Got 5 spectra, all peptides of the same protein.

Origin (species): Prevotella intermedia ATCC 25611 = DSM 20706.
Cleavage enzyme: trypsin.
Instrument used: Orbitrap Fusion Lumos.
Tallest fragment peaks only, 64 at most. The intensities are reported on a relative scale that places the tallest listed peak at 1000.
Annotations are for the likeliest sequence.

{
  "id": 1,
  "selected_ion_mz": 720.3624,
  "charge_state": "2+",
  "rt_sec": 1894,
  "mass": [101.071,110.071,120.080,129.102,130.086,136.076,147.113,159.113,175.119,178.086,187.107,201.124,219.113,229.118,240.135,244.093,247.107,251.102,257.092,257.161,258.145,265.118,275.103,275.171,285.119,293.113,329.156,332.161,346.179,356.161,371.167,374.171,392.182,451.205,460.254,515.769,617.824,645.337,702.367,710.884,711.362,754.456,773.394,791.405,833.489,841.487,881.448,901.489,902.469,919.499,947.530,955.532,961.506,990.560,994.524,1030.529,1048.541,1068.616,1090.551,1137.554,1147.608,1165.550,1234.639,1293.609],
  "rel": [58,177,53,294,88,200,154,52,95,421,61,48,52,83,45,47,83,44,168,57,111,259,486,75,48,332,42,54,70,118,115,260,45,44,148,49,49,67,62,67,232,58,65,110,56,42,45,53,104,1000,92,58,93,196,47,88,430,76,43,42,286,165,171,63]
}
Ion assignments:
147.113 y1 +K
275.171 y2 +Q
919.499 y7
460.254 y7^2
1048.541 y8 +E
1147.608 y9 +V
1234.639 y10 +S
617.824 y10^2
293.113 b2 +[+42.0106]-YS
392.182 b3 +V
1165.550 b9
1293.609 b10 +Q
129.102 y1-H2O
130.086 y1-NH3
257.161 y2-H2O
258.145 y2-NH3
901.489 y7-H2O
902.469 y7-NH3
1030.529 y8-H2O
515.769 y8-H2O^2
275.103 b2-H2O
374.171 b3-H2O
178.086 a1
265.118 a2
1137.554 a9
711.362 prec-H2O^2
159.113 internal-SV-CO
187.107 internal-SV
201.124 internal-VE-CO
229.118 internal-VE
645.337 internal-PYRVE
773.394 internal-PYRVEQ
101.071 Q immonium
136.076 Y immonium
Best hit: [+42.0106]-YSVEPYRVEQK - very likely

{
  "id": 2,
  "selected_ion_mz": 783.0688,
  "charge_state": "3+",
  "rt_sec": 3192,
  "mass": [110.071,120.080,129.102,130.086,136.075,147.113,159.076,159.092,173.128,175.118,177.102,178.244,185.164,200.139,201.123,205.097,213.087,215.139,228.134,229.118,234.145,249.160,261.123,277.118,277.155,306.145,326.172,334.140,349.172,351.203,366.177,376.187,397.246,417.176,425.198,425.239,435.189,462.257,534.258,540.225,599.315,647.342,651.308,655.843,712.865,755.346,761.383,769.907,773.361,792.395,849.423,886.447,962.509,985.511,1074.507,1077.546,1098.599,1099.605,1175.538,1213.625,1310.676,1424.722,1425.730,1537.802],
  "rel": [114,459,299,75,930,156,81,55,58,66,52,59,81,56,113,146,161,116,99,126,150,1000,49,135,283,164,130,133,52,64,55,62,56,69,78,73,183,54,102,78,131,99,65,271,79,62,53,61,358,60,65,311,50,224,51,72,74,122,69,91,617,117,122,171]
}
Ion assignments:
147.113 y1 +K
234.145 y2 +S
349.172 y3 +D
462.257 y4 +L
599.315 y5 +H
773.361 y6 +C[+71.0371]
886.447 y7 +I
985.511 y8 +V
1098.599 y9 +L
1213.625 y10 +D
1310.676 y11 +P
655.843 y11^2
1424.722 y12 +N
712.865 y12^2
1537.802 y13 +L
277.155 b2 +YL
129.102 y1-H2O
130.086 y1-NH3
755.346 y6-H2O
792.395 b7-H2O
249.160 a2
159.076 internal-TG
177.102 internal-GF-CO
200.139 internal-LN-CO
201.123 internal-EV-CO
205.097 internal-GF
213.087 internal-PD
215.139 internal-LT
228.134 internal-LN
229.118 internal-EV
277.118 internal-FE
306.145 internal-TGF
326.172 internal-PDL
334.140 internal-GFE
366.177 internal-HLD
376.187 internal-FEV
425.198 internal-IC[+71.0371]H
425.239 internal-PDLV
435.189 internal-TGFE
540.225 internal-C[+71.0371]HLD
110.071 H immonium
120.080 F immonium
136.075 Y immonium
1425.730 y12 13C
Best hit: YLTGFEVLNPDLVIC[+71.0371]HLDSK - very likely

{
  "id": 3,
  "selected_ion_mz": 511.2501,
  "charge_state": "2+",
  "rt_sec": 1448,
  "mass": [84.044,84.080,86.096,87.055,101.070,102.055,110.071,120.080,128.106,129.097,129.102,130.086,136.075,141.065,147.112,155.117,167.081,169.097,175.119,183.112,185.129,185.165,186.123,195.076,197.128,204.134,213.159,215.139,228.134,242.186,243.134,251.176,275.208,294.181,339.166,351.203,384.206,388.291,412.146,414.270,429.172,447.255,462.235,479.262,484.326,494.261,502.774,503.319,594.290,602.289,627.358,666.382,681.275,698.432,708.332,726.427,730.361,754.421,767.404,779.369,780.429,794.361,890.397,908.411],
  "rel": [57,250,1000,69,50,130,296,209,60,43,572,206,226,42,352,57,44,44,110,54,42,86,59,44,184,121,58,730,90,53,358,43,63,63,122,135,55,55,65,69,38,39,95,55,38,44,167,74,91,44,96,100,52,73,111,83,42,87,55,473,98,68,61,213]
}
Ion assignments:
147.112 y1 +K
204.134 y2 +G
351.203 y3 +F
479.262 y4 +Q
594.290 y5 +D
708.332 y6 +N
779.369 y7 +A
908.411 y8 +E
243.134 b2 +LE
129.102 y1-H2O
130.086 y1-NH3
186.123 y2-H2O
462.235 y4-NH3
890.397 y8-H2O
215.139 a2
429.172 internal-ANDQ
84.044 E-H2O immonium
84.080 K-NH3 immonium
86.096 L/I immonium
87.055 N immonium
101.070 Q immonium
102.055 E immonium
120.080 F immonium
Best hit: LEANDQFGK - near certain

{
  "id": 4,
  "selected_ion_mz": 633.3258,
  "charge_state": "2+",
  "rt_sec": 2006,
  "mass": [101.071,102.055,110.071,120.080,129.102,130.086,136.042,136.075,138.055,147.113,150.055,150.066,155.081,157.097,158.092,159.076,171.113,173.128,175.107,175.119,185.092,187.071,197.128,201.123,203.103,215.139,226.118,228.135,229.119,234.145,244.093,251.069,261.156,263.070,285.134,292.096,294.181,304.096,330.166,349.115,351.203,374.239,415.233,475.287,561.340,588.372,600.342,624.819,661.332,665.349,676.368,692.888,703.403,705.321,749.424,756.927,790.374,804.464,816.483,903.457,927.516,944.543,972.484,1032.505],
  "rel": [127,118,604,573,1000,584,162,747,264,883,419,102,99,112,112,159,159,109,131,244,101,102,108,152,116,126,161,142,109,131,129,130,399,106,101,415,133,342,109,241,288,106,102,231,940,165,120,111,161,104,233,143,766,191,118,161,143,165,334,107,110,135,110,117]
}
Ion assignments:
147.113 y1 +K
261.156 y2 +N
374.239 y3 +I
475.287 y4 +T
588.372 y5 +L
703.403 y6 +D
816.483 y7 +I
944.543 y8 +Q
159.076 b2 +AS
129.102 y1-H2O
130.086 y1-NH3
927.516 y8-NH3
304.096 b3-H2O
330.166 internal-DLT
101.071 Q immonium
Best hit: ASM[+31.9898]QIDLTINK - very likely

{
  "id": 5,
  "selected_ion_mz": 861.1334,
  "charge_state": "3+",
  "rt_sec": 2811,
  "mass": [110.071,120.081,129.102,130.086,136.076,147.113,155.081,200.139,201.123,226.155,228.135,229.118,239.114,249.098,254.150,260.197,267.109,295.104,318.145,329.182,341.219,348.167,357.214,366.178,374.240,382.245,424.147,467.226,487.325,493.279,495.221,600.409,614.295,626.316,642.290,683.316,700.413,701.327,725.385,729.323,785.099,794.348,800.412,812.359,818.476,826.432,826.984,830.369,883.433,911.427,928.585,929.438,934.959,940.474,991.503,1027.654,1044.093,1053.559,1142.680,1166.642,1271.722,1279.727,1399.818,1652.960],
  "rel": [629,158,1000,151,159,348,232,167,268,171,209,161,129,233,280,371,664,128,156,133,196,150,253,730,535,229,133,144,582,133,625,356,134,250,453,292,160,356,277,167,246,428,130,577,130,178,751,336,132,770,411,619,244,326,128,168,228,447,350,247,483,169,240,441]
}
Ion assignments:
147.113 y1 +K
260.197 y2 +L
374.240 y3 +N
487.325 y4 +L
600.409 y5 +I
928.585 y8 +TNI
1027.654 y9 +V
1142.680 y10 +D
1271.722 y11 +E
1399.818 y12 +K
700.413 y12^2
1652.960 y15 +PGV
826.984 y15^2
1044.093 y19^2
785.099 y21^3 +HE
229.118 b2 +VE
366.178 b3 +H
495.221 b4 +E
642.290 b5 +F
729.323 b6 +S
830.369 b7 +T
929.438 b8 +V
934.959 b17^2
991.503 b18^2 +I
129.102 y1-H2O
130.086 y1-NH3
357.214 y3-NH3
818.476 y15-NH3^2
348.167 b3-H2O
812.359 b7-H2O
911.427 b8-H2O
201.123 a2
467.226 a4
614.295 a5
701.327 a6
155.081 internal-PG
200.139 internal-NI-CO
228.135 internal-NI
239.114 internal-EH-CO
249.098 internal-EH-H2O
254.150 internal-VPG
267.109 internal-EH
329.182 internal-TNI
341.219 internal-NII
382.245 internal-PGVK
626.316 internal-PGVKED
110.071 H immonium
120.081 F immonium
Best hit: VEHEFSTVPGVKEDVTNIILNLK - near certain

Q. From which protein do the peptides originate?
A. DNA-directed RNA polymerase subunit alpha (rpoA, A0A2G8I966).

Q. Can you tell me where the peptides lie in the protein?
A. LEANDQFGK (15-23), VEHEFSTVPGVKEDVTNIILNLK (62-84), YLTGFEVLNPDLVICHLDSK (118-137), ASMQIDLTINK (138-148), YSVEPYRVEQK (182-192).

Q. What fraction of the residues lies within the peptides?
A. 22% coverage, from 74 of 332 residues.